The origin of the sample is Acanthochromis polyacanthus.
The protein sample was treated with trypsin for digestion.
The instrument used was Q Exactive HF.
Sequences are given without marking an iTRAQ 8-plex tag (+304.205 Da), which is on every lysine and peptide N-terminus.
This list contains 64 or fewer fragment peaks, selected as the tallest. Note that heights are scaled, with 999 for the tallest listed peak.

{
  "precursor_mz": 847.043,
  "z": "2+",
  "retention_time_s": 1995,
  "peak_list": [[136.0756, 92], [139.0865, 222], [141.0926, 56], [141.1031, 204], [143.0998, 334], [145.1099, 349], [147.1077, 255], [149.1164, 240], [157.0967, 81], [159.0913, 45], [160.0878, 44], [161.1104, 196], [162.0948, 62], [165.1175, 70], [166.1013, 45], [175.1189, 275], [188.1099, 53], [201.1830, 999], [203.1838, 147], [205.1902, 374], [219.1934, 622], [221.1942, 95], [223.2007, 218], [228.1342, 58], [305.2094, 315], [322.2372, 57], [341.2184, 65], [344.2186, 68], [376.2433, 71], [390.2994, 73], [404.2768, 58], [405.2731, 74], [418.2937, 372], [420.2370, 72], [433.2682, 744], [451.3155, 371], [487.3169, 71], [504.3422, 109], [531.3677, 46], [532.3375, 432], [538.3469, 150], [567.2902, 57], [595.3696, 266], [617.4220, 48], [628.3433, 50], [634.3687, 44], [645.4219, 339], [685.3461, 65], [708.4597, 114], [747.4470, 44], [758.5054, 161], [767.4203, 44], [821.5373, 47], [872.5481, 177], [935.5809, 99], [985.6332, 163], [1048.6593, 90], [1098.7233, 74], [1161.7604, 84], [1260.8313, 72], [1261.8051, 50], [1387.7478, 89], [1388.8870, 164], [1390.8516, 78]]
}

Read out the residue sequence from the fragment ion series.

The precursor ion at m/z 847.043 carries charge 2+, so its neutral mass is 1692.071 Da.

The y series is read from the C-terminus and starts from water plus a proton (19.018):
y1 451.3155: +432.2977 = K(+304.21)
y2 538.3469: +87.0314 = S
y3 595.3696: +57.0227 = G
y4 708.4597: +113.0901 = L/I
y5 821.5373: +113.0776 = L/I
y6 935.5809: +114.0436 = N
y7 1048.6593: +113.0784 = L/I
y8 1161.7604: +113.1011 = L/I
y9 1260.8313: +99.0709 = V
The gap from the last y ion to the whole peptide (MH+) is 432.25, which corresponds to Q with the terminal +304.21

We read the b series from the N-terminus, starting from a proton (1.007):
b1 433.2682: +432.2609 = Q with the terminal +304.21
b2 532.3375: +99.0693 = V
b3 645.4219: +113.0844 = L/I
b4 758.5054: +113.0835 = L/I
b5 872.5481: +114.0427 = N
b6 985.6332: +113.0851 = L/I
b7 1098.7233: +113.0901 = L/I
MH+ less water exceeds the last b ion by 576.34, corresponding to residues not identified by this step

Matched to QVIINLLGSK, 1692.076 Da calc. Note that the steps do not separate L from I.

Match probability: 99%
Annotation:
mz,ion
305.2094,whole tag
341.2184,int IIN
405.2731,a1+
433.2682,b1+
451.3155,y1+
504.3422,a2+
532.3375,b2+
538.3469,y2+
595.3696,y3+
617.4220,a3+
645.4219,b3+
708.4597,y4+
758.5054,b4+
821.5373,y5+
872.5481,b5+
935.5809,y6+
985.6332,b6+
1048.6593,y7+
1098.7233,b7+
1161.7604,y8+
1260.8313,y9+